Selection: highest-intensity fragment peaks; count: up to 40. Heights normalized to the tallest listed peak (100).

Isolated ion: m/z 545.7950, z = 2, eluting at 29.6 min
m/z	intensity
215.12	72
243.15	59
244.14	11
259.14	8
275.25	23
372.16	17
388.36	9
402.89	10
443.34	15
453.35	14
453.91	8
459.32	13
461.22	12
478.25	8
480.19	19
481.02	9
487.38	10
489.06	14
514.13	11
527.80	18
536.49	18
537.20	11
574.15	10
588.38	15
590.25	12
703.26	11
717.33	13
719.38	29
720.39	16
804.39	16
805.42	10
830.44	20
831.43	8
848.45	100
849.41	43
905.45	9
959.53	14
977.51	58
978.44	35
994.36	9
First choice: IEEMEAIKK, 99%
Precursor mass error: +1.3 ppm | Intensity explained: 65% | Bond coverage: 7 of 8 | Measured neutral mass: 1089.575 Da
Explained peaks:
215.12 → a2+
243.15 → b2+
275.25 → y2+
372.16 → b3+
388.36 → y3+
459.32 → y4+
588.38 → y5+
703.26 → b6+
719.38 → y6+
720.39 → y6+ iso1
830.44 → y7-H2O+
848.45 → y7+
849.41 → y7+ iso1
959.53 → y8-H2O+
977.51 → y8+
978.44 → y8+ iso1

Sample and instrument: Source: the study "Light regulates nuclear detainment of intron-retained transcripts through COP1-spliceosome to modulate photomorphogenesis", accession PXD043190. Organism: Arabidopsis thaliana. Experimental condition: genotype: DCS5 overexpression (YFP tag); treatment: immunoprecipitation bait DCS5 (YFP tag). Enzymatic digestion was performed using trypsin. The mass spectrometer used was Orbitrap Fusion, with HCD as the fragmentation method. The fragment scans are low resolution (about ±0.5 m/z).